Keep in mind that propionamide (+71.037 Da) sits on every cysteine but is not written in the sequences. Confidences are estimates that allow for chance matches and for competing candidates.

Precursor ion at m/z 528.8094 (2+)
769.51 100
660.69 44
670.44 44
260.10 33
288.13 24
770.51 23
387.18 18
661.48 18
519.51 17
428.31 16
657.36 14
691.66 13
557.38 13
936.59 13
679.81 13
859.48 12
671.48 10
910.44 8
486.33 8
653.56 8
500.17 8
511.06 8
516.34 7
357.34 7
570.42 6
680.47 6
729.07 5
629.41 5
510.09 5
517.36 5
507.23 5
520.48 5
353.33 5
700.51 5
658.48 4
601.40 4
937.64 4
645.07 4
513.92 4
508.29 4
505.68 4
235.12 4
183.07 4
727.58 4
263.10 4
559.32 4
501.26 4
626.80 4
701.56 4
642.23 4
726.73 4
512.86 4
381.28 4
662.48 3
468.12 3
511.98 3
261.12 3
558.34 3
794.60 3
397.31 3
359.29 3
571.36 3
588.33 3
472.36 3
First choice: CIVLEAPLK
Confidence: 0.99
Bonds covered: 6 of 8
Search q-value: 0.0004
Precursor neutral mass: 1055.604 Da
Order taken from the database: C1-I2, P7-L8
Annotated peaks: 357.34 = y3; 428.31 = y4; 557.38 = y5; 670.44 = y6; 769.51 = y7; 288.13 = b2; 387.18 = b3; 629.41 = b5; 700.51 = b6; 910.44 = b8; 260.10 = a2; 359.29 = a3; 558.34 = y5 isotope; 671.48 = y6 isotope; 770.51 = y7 isotope

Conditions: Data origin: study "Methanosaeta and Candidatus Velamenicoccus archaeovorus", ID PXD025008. Differential ultracentrifugation (10 000 S and 100 S), protein extraction, SDS-PAGE with 10 slices per lane, in-gel trypsin digestion, C18 ZipTip cleanup, Easy-nLC II nano-HPLC with LTQ Orbitrap Velos MS/MS. The sample: run type: fraction series; organism: Methanosaeta and Candidatus Velamenicoccus archaeovorus (enrichment culture); material: cells; medium: methanogenic medium with limonene as carbon source; fraction: gel slice 10. Proteolysis was carried out with trypsin. Instrument: LTQ Orbitrap Velos, CID. Fragment masses are of low resolution, good to about 0.5 m/z.